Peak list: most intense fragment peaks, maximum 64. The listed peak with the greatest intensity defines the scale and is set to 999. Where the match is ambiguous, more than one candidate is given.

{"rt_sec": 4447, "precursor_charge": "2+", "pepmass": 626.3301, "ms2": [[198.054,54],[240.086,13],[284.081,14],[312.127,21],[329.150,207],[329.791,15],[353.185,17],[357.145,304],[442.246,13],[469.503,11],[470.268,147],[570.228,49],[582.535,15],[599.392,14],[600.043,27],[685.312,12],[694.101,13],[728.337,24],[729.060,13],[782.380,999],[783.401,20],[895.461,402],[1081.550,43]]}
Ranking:
* [Carbamidomethyl]-IWIPDTFFR - 85%
PTMs: carbamidomethylation on the N-terminus | Chemical formula: C62H86N14O14 | Calculated monoisotopic mass: 1250.6448 Da | Mass error: +0.7 ppm | Explained intensity: 66% | Bonds covered: 5 of 8 | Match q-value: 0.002 | Measured neutral mass: 1250.646 Da
Identified fragments:
y5 685.312
y6 782.380
y7 895.461
y8 1081.550
b3 470.268
b6 783.401

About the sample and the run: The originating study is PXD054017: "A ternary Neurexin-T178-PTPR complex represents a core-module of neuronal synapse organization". The study covers Mus musculus and Rattus norvegicus. The proteins were cleaved with trypsin.